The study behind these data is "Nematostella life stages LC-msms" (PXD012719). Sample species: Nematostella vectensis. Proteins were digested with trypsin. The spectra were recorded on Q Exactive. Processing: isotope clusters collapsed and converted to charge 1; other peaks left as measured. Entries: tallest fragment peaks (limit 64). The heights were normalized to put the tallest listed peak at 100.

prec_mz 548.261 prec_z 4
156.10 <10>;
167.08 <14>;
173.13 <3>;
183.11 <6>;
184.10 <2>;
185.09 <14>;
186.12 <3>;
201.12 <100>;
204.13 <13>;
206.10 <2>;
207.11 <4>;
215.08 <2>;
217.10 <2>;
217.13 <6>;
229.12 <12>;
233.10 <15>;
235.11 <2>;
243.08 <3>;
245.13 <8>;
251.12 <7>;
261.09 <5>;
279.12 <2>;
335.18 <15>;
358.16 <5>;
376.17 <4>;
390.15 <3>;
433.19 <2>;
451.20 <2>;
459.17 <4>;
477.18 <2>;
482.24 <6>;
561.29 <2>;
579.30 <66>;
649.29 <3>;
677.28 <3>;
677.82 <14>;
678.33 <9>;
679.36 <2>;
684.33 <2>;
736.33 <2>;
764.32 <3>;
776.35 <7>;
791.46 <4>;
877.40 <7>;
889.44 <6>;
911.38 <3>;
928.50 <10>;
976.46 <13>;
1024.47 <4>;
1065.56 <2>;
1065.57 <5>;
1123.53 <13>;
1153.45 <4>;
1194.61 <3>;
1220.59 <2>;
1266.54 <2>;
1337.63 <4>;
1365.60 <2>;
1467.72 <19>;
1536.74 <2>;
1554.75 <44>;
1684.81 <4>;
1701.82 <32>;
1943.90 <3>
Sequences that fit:
* DIEMFSLC(+57.02)EHHLVPFMGK (firm, 99%)
Bond coverage: 13 of 17 | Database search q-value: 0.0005 | Source protein: GTP cyclohydrolase 1 (NEMVEDRAFT_v1g199909, A7RNY6)
Fragment annotation:
y2-18 186.12
a2 201.12
y2 204.13
internal FS-28 207.11
internal FS-18 217.10
internal PF-28 217.13
b2 229.12
internal EM-28 233.10
internal FS 235.11
internal EM-18 243.08
internal PF 245.13
internal MF-28 251.12
internal EM 261.09
internal MF 279.12
y3 335.18
b3 358.16
internal PFM 376.17
internal PFMG 433.19
y4 482.24
y5 579.30
y11^2 677.82
y8 928.50
y9 1065.56
y10 1194.61
y12 1467.72
y13-18 1536.74
y13 1554.75
y14-17 1684.81
y14 1701.82
y16-18 1943.90